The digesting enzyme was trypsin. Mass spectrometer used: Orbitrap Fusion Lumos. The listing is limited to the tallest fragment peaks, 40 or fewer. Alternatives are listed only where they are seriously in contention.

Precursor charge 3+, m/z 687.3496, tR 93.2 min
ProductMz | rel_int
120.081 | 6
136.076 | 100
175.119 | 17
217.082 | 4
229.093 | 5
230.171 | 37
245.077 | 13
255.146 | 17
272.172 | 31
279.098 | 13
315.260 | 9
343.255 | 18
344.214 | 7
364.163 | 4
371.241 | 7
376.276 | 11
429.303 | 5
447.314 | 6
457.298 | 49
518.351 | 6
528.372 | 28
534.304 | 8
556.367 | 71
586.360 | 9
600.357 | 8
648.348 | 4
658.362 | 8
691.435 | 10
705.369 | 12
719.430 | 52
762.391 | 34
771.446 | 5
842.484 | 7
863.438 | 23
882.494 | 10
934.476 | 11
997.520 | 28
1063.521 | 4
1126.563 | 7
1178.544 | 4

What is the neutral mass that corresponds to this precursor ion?
2059.027 Da, found by subtracting 1.00728 from the m/z and multiplying the difference by 3.

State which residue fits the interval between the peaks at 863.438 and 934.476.
The residue matching the gap of 71.038 is alanine (A), residue mass 71.037.

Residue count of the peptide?
It has 16 residues.

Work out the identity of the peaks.
* 175.119 = y1
* 272.172 = y2
* 371.241 = y3
* 534.304 = y4
* 648.348 = y5
* 705.369 = y6
* 762.391 = y7
* 863.438 = y8
* 934.476 = y9
* 1063.521 = y10
* 1178.544 = y11
* 343.255 = b1
* 457.298 = b2
* 556.367 = b3
* 719.430 = b4
* 882.494 = b5
* 997.520 = b6
* 1126.563 = b7
* 255.146 = y2-NH3
* 315.260 = a1
* 429.303 = a2
* 528.372 = a3
* 691.435 = a4
* 217.082 = internal N[Deamidated]E-CO
* 229.093 = internal GGN
* 245.077 = internal N[Deamidated]E
* 279.098 = internal YN[Deamidated]
* 136.076 = immonium Y
* 230.171 = whole tag

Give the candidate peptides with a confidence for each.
{"[TMT6plex]-INVYYN[Deamidated]EATGGNYVPR": "almost certain"}